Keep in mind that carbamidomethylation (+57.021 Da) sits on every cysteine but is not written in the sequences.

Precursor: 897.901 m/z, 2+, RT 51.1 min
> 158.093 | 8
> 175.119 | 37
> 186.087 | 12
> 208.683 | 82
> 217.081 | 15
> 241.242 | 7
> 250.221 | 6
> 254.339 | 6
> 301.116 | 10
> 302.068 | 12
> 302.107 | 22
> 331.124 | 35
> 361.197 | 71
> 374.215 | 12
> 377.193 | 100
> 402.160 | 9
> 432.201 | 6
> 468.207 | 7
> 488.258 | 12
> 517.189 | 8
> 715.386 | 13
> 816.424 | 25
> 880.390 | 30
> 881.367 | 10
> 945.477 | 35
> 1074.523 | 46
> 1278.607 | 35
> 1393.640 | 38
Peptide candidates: {"SENADGFEETNLNAQR": 0.99}
Mods: none
Matched intensity: 49%
Bonds covered: 11 of 15
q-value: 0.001
From protein: Sorting nexin 2A (SNX2A, Q8L5Z7)
Organism: Arabidopsis thaliana
Cleavage: one end was not made by the enzyme
Order taken from the database: S1-E2, G6-F7, N11-L12, A14-Q15
Fragment ions: 175.119 y1, 374.215 y3, 488.258 y4, 715.386 y6, 816.424 y7, 945.477 y8, 1074.523 y9, 1278.607 y11, 1393.640 y12, 217.081 b2, 331.124 b3, 402.160 b4, 517.189 b5, 158.093 y1-NH3, 186.087 int NA, 301.116 int NAD

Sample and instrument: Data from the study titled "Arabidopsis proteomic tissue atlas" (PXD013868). Taxonomy: Arabidopsis thaliana. Recorded for this sample: strain: Columbia-0; genotype: wild type. The digesting enzyme was trypsin. Mass spectrometer: Q Exactive HF. Fragmentation method: HCD.